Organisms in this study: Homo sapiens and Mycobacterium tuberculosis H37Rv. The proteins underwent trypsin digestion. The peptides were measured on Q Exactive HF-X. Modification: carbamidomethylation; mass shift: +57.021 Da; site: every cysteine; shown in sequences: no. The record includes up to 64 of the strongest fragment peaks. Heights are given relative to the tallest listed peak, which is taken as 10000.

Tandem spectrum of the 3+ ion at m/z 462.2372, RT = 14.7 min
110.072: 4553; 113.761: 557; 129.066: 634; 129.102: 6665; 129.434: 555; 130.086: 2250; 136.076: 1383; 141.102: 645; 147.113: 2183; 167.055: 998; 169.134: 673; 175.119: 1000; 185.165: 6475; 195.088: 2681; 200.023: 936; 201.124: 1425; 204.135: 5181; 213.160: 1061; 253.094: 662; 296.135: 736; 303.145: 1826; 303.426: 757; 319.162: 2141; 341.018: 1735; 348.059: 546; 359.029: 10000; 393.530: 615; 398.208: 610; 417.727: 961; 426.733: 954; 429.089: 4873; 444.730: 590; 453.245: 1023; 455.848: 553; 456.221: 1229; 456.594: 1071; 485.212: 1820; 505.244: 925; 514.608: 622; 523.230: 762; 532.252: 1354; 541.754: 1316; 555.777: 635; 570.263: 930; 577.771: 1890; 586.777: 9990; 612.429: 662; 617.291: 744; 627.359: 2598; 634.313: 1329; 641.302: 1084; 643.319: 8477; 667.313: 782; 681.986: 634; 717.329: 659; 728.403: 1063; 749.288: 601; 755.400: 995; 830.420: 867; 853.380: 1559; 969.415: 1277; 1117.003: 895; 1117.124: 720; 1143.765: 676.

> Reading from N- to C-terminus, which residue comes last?
Lysine [K].

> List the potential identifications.
VLYRPDGQHDGK
Assignment confidence: very high, 99%

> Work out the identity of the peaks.
y10^2 586.777 | y11^2 643.319 | y1-18 129.102 | a2 185.165 | y2 204.135 | imm H 110.072 | y1-17 130.086 | y1 147.113 | y3 319.162 | y10-18^2 577.771 | y8 853.380 | imm Y 136.076 | internal YRPD 532.252 | y11-18^2 634.313 | y4 456.221 | y6 641.302 | b2 213.160 | y9^2 505.244 | internal HD 253.094

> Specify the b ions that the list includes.
b2.

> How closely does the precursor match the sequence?
m/z (calc) = 462.2371; error = +0.2 ppm.

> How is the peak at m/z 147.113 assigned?
Ion y1 is the peak at m/z 147.113: the last residue (K), charge 1+.